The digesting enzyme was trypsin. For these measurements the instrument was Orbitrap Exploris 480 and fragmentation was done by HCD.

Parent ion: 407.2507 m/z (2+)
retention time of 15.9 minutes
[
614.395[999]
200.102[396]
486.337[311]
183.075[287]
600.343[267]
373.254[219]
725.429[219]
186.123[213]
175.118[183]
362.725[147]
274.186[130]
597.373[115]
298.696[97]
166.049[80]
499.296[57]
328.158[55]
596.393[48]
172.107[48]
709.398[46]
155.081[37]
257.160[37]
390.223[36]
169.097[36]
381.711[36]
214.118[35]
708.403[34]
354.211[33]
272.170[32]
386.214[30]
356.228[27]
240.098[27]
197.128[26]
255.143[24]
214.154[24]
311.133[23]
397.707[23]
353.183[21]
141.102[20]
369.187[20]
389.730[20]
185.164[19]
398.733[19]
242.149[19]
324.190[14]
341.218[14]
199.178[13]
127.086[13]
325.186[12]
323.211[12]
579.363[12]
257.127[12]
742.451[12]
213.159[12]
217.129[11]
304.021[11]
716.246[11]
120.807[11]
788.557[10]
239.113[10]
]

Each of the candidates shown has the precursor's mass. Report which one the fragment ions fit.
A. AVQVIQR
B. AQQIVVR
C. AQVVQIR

Option: B; peptide: AQQIVVR.

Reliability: 99%
Fragment ions: 172.107 -> a(2); 175.118 -> y(1); 183.075 -> b(2)-NH3; 185.164 -> int IV-CO; 200.102 -> b(2); 213.159 -> int IV; 214.154 -> int QI-CO; 242.149 -> int QI; 257.160 -> y(2)-NH3; 274.186 -> y(2); 311.133 -> b(3)-NH3; 328.158 -> b(3); 341.218 -> int QIV; 356.228 -> y(3)-NH3; 373.254 -> y(3); 398.733 -> prec-NH3(2+); 486.337 -> y(4); 597.373 -> y(5)-NH3; 614.395 -> y(5); 725.429 -> y(6)-NH3; 742.451 -> y(6)